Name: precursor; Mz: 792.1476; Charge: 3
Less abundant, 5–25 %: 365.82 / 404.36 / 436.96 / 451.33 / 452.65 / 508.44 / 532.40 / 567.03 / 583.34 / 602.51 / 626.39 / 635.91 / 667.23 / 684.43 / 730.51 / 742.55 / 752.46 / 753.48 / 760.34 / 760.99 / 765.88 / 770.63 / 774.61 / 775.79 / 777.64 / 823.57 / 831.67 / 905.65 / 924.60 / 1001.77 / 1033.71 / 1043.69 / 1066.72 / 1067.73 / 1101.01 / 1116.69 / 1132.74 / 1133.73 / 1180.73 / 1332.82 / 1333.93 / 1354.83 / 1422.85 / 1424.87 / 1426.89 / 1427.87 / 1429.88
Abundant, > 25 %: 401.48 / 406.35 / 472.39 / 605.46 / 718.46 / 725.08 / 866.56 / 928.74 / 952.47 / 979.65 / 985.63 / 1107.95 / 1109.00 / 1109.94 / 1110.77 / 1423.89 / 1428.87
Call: [TMTpro]-TPVQAAAVSIVEK[TMTpro]PVTR [strong, 90%]
Elemental formula: C94[13C]14H186N24[15N]4O30
Monoisotopic mass: 2373.4241 Da
Matched intensity: 15%
Taxon: Homo sapiens
Order taken from the database: P2-V3, A7-V8, S9-I10, E12-K13, P14-T16
Interpreted peaks: 472.39 -> y4, 952.47 -> b13(2+), 406.35 -> b1, 1132.74 -> y7, 1333.93 -> y9 13C, 1332.82 -> y9, 1033.71 -> y6, 602.51 -> b3, 667.23 -> y9(2+), 730.51 -> b4, 752.46 -> y11(2+), 1101.01 -> b16(2+), 567.03 -> y7(2+)

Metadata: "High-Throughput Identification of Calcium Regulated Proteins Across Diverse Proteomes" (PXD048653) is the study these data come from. Sample: Homo sapiens. Experimental condition: strain: HEK293T; material: cell lysate, soluble fraction after heating; treatment: thermal gradient 42-62 °C (PISA); fraction: 2. Proteins were cut into peptides with trypsin. Instrument and fragmentation method: Orbitrap Eclipse, CID. Fragment m/z values are accurate only to about 0.5.